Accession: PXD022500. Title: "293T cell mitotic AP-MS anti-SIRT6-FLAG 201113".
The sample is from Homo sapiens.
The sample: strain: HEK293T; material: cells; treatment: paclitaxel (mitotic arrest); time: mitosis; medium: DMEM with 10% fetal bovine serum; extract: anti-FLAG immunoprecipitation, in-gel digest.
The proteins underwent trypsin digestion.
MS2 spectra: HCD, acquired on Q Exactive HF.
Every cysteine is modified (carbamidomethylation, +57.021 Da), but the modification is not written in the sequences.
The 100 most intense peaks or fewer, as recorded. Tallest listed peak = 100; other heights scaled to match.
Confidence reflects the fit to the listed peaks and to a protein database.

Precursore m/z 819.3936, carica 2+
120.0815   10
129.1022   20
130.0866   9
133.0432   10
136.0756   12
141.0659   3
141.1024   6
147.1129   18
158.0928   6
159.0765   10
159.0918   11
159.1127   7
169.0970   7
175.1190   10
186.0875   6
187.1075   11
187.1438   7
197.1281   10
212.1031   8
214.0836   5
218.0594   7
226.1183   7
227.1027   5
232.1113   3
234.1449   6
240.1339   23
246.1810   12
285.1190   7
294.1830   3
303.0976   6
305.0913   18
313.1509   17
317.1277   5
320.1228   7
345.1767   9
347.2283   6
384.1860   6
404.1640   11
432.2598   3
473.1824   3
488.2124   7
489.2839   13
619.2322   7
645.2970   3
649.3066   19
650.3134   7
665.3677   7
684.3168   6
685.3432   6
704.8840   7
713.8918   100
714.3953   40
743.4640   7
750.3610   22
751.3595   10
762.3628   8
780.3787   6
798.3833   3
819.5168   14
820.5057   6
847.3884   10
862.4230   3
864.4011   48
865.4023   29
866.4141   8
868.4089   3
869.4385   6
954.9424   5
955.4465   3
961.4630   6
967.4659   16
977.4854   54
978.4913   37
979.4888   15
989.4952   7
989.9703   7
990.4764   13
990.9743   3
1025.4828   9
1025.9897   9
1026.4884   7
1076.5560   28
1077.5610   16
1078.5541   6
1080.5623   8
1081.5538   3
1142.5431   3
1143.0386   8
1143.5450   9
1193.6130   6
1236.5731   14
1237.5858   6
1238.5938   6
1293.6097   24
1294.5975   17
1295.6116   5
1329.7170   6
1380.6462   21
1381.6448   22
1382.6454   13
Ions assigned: y1 +K 147.1129, y2 +V 246.1810, y3 +W 432.2598, y4 +G 489.2839, y5 +C 649.3066, y6 +T 750.3610, y7 +N 864.4011, y8 +I 977.4854, y9 +V 1076.5560, y11 +GC 1293.6097, y12 +S 1380.6462, b2 +AS 159.0765, b4 +VS 345.1767, y1-H2O 129.1022, y1-NH3 130.0866, b2-H2O 141.0659, b3-H2O 240.1339, b5-H2O 384.1860, internal SGC 305.0913, internal GCV 317.1277, Imm-C(cam) 133.0432, Imm-W 159.0918, y5 iso1 650.3134, y6 iso1 751.3595, y7 iso1 865.4023, y8 iso1 978.4913, y8 iso2 979.4888, y9 iso1 1077.5610, y12 iso1 1381.6448, y12 iso2 1382.6454
Candidate: ASVSGCVINTCGWVK 0.99
PTMs: only the fixed ones
Calculated mass: 1636.7701 Da
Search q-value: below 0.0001
Source protein: Polyribonucleotide 5'-hydroxyl-kinase Clp1 (CLP1, Q92989)
Precursor neutral mass: 1636.773 Da
Residues the ladder does not order: A1-S2, G5-C6